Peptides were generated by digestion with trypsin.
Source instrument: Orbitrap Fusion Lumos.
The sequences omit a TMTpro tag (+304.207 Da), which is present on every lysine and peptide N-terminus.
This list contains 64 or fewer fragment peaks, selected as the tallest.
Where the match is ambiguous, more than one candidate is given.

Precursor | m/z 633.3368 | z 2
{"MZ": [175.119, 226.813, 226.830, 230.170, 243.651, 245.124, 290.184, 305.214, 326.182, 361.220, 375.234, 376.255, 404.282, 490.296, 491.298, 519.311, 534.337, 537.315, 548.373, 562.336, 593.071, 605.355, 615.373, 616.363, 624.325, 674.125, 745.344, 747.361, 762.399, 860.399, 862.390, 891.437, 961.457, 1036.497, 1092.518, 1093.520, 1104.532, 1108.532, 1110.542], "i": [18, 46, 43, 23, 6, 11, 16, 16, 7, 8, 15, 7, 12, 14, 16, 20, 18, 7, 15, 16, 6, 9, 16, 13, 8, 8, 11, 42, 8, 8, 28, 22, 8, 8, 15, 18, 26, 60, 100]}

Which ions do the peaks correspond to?
175.119: y(1) +R; 375.234: y(3) +IS; 747.361: y(6) +DQE; 862.390: y(7) +N[Deamidated]; 404.282: b(1) +V; 519.311: b(2) +N[Deamidated]; 762.399: b(4) +DQ; 891.437: b(5) +E; 245.124: y(2)-NH3; 624.325: precursor-H2O++; 305.214: whole tag

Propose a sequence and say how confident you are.
VN[Deamidated]DQEISR (99%)

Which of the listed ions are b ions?
b1, b2, b4 and b5.